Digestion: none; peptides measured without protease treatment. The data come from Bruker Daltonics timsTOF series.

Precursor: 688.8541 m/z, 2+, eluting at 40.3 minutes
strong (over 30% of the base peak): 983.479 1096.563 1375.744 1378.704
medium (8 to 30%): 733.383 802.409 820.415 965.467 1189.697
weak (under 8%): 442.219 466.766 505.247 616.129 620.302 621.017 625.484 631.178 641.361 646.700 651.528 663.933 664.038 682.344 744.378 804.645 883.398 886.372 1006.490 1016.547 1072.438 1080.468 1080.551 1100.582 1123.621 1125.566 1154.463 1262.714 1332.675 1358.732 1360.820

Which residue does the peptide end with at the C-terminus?
Y (tyrosine).

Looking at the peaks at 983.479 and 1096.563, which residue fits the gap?
Taking the difference yields 113.084, in agreement with leucine or isoleucine (L/I), residue mass 113.084.

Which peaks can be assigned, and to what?
620.302 b5; 733.383 b6; 802.409 b7-H2O; 820.415 b7; 965.467 b8-H2O; 983.479 b8; 1096.563 b9

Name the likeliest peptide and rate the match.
{"KYQEALSYLVY": "99%"}

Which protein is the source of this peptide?
Ubiquitin carboxyl-terminal hydrolase 28 (USP28, Q96RU2), residues 913 to 923.

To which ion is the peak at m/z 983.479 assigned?
m/z 983.479: b8, the first 8 residues (KYQEALSY), charge 1+.

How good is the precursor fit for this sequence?
The calculated m/z is 688.8585, so the error is -6.3 ppm.